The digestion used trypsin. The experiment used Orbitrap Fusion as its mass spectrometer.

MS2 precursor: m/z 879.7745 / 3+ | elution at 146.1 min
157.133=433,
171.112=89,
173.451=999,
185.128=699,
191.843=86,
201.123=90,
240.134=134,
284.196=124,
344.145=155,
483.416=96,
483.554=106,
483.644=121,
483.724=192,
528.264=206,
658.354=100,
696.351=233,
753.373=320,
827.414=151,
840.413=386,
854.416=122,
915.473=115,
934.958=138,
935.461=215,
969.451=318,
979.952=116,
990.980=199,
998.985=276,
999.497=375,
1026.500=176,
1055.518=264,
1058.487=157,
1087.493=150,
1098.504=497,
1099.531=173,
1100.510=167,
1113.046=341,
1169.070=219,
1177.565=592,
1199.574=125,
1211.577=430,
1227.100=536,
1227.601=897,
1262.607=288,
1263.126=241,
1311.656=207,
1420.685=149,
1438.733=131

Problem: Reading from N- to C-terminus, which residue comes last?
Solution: Lysine [K].

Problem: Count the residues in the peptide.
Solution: The peptide has 24 residues.

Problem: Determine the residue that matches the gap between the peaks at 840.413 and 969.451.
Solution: Here the gap is 129.038, a match for glutamate (E) with its residue mass of 129.043.

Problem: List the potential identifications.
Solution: IAVEDIQDSVEKVLEESGYTDVAK [secure]

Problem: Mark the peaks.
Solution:
- y6, 696.351
- y7, 753.373
- y8, 840.413
- y9, 969.451
- y10, 1098.504
- y11, 1211.577
- y13, 1438.733
- y17(2+), 934.958
- y18(2+), 998.985
- y19(2+), 1055.518
- y20(2+), 1113.046
- y21(2+), 1177.565
- y22(2+), 1227.100
- y23(2+), 1262.607
- b2, 185.128
- b3, 284.196
- b5, 528.264
- b11, 1199.574
- y2-NH3, 201.123
- a2, 157.133
- internal AV, 171.112
- internal VED, 344.145
- y17(2+) iso1, 935.461
- y22(2+) iso1, 1227.601

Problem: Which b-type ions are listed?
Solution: b2, b3, b5 and b11.

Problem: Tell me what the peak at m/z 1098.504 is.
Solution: The identity of the m/z 1098.504 peak is y10: the last 10 residues (EESGYTDVAK), charge 1+.

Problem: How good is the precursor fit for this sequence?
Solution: The error is -2.0 ppm relative to the theoretical m/z of 879.7762.

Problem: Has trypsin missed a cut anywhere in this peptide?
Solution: The number of missed sites is 1: after K12.